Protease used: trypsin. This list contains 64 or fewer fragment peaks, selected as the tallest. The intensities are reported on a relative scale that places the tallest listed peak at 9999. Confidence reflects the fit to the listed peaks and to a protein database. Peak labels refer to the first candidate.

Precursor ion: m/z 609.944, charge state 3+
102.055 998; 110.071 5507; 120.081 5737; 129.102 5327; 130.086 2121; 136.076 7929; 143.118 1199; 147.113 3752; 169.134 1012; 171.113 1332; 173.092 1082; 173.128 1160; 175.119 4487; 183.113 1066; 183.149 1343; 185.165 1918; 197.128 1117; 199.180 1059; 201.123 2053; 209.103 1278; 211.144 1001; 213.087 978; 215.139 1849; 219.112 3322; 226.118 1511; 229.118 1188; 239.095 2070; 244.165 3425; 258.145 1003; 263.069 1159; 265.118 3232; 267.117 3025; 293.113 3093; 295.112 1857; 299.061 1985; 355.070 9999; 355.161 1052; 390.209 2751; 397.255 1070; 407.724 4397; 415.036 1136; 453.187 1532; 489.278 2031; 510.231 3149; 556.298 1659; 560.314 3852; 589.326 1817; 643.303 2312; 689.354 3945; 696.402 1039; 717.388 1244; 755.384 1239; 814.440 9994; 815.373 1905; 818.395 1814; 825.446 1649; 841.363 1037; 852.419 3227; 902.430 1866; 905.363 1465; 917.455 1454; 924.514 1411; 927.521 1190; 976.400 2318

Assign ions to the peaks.
y1 +R (175.119) | y4 +SGA (390.209) | y5 +V (489.278) | y6 +A (560.314) | y7 +E (689.354) | y8 +Y (852.419) | b5 (643.303) | b7 +M[+15.9949]D (905.363) | b7 2+ (453.187) | b8 +A (976.400) | b7-CH4SO (841.363) | a1 (102.055) | int. AVS (258.145) | immonium Y (136.076)

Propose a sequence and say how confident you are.
EREDLM[+15.9949]DAYEAVSGAR (prob. 99%)

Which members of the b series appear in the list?
b5, b7 and b8.

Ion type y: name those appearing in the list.
y1, y4, y5, y6, y7 and y8.

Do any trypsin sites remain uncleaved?
1: after R2.

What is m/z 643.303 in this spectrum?
For m/z 643.303, the assignment is b5: the first 5 residues (EREDL), charge 1+.